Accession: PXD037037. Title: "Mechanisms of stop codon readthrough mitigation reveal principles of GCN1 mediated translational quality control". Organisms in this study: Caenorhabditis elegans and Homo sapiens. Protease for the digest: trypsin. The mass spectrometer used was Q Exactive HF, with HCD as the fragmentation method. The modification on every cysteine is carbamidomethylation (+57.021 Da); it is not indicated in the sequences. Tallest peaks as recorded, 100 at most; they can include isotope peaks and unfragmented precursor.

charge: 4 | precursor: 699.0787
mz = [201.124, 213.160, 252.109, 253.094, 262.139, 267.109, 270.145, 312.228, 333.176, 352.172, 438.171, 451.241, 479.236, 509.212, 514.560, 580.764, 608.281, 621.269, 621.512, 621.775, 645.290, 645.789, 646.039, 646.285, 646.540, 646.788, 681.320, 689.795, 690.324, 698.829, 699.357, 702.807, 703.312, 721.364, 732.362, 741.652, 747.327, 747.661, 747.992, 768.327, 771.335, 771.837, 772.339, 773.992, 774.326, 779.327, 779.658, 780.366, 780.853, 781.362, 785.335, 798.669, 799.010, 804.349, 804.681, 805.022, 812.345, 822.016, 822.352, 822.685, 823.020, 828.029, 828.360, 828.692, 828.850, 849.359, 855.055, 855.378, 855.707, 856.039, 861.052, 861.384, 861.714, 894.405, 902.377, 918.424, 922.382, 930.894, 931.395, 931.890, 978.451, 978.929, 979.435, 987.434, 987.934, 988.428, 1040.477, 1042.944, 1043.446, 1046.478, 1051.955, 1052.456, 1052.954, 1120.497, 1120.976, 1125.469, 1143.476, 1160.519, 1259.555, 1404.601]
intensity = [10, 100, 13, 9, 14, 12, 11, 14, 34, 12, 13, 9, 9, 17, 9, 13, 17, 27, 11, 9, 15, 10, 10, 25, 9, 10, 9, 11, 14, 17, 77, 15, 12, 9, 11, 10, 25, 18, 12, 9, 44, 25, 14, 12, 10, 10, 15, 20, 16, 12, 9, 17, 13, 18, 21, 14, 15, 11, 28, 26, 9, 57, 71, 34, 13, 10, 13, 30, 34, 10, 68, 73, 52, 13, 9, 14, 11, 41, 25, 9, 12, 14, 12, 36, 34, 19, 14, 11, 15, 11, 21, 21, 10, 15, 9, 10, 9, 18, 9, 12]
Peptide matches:
1) LVVAGNHELGFDHDENQGERQDADK (prob. 0.99)
Modified residues: none; Molecular formula: C116H177N37O44; Monoisotopic mass: 2792.2750 Da; Mass error: +3.8 ppm; Order not shown by the fragments: L1-V2, G18-E19, R20-D22, D24-K25
Ions assigned: 262.139 = y2+ | 333.176 = y3+ | 732.362 = y6+ | 918.424 = y8+ | 1046.478 = y9+ | 1160.519 = y10+ | 580.764 = y10++ | 645.290 = y11++ | 1404.601 = y12+ | 702.807 = y12++ | 771.335 = y13++ | 514.560 = y13+++ | 828.850 = y14++ | 902.377 = y15++ | 930.894 = y16++ | 987.434 = y17++ | 1051.955 = y18++ | 1120.497 = y19++ | 747.327 = y19+++ | 785.335 = y20+++ | 804.349 = y21+++ | 828.029 = y22+++ | 621.269 = y22++++ | 861.052 = y23+++ | 646.039 = y23++++ | 213.160 = b2+ | 312.228 = b3+ | 922.382 = y16-NH3++ | 978.929 = y17-NH3++ | 1042.944 = y18-H2O++ | 1043.446 = y18-NH3++ | 252.109 = internal NH | 253.094 = internal DH | 267.109 = internal HE | 438.171 = internal GNHE | 645.789 = y11++ iso1 | 646.285 = y23++++ iso1 | 646.540 = y23++++ iso2 | 646.788 = y23++++ iso3 | 703.312 = y12++ iso1 | 747.661 = y19+++ iso1 | 747.992 = y19+++ iso2 | 771.837 = y13++ iso1 | 772.339 = y13++ iso2 | 804.681 = y21+++ iso1 | 805.022 = y21+++ iso2 | 828.360 = y22+++ iso1 | 828.692 = y22+++ iso2 | 861.384 = y23+++ iso1 | 861.714 = y23+++ iso2 | 931.395 = y16++ iso1 | 931.890 = y16++ iso2 | 979.435 = y17-NH3++ iso1 | 987.934 = y17++ iso1 | 988.428 = y17++ iso2 | 1052.456 = y18++ iso1 | 1052.954 = y18++ iso2